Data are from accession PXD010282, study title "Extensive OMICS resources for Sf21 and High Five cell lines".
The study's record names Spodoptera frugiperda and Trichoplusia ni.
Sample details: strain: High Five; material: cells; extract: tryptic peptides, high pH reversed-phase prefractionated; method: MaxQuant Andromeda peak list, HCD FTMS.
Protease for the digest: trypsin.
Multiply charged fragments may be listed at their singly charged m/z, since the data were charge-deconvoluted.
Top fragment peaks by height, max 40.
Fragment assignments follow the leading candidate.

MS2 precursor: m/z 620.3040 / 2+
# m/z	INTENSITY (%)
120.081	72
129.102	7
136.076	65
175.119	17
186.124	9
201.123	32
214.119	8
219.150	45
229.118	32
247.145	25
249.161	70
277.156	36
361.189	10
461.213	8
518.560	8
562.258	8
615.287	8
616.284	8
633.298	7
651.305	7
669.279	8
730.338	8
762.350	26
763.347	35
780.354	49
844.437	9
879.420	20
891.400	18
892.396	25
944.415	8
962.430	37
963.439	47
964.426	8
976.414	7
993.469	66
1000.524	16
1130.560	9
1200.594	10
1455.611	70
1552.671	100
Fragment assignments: 120.081 -> immonium F | 993.469 -> y8 | 780.354 -> y6 | 219.150 -> a2 | 277.156 -> y2-NH3 | 762.350 -> y6-H2O | 247.145 -> b2 | 879.420 -> y7 | 361.189 -> b3 | 651.305 -> y5 | 129.102 -> y1-H2O | 633.298 -> y5-H2O
Ranking:
1. FVNVEQDNFK, probability 0.90
Precursor mass error: +0.2 ppm | Backbone bonds with an ion: 4 of 9 | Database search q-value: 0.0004 | Species: Trichoplusia ni | Neutral mass: 1238.593 Da